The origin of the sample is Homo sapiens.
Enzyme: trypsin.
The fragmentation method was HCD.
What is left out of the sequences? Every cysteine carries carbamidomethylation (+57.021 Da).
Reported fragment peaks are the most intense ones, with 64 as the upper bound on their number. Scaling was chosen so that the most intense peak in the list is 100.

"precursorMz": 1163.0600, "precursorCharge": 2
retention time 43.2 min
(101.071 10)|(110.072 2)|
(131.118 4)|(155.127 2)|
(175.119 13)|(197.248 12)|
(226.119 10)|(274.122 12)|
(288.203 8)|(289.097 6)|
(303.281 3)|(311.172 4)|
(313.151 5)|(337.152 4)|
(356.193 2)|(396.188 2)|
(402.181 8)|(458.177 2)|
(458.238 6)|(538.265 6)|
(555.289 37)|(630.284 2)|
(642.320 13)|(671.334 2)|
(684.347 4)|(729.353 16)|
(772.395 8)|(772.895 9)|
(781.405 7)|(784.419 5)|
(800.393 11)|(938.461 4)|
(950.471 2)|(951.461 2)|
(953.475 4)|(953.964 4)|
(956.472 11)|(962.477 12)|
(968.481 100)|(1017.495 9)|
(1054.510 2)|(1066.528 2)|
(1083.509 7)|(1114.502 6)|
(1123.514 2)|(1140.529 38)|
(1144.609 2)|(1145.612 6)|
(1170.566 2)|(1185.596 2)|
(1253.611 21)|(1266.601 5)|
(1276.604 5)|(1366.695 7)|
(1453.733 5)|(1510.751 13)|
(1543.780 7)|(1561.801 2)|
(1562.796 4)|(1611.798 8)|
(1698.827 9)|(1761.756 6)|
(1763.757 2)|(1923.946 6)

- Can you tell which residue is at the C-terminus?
  R, that is, arginine.

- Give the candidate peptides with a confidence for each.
  LCQPQSTGSLLGDPAASSPPGER
Confidence: 99%

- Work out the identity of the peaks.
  {"y1": 175.119, "y4": 458.238, "y5": 555.289, "y6": 642.320, "y7": 729.353, "y8": 800.393, "y10": 968.481, "y11": 1083.509, "y12": 1140.529, "y13": 1253.611, "y14": 1366.695, "y15": 1453.733, "y16": 1510.751, "y17": 1611.798, "y18": 1698.827, "y20": 1923.946, "y20²⁺": 962.477, "b2": 274.122, "b3": 402.181, "b11": 1185.596, "y5-NH3": 538.265, "y10-H2O": 950.471, "y10-NH3": 951.461, "y20-H2O²⁺": 953.475, "y20-NH3²⁺": 953.964, "y21-H2O²⁺": 1017.495, "internal QP": 226.119, "internal CQ": 289.097, "internal PQS": 313.151, "immonium Q": 101.071}

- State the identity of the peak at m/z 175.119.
  m/z 175.119 = y1; the last residue (R), charge 1+.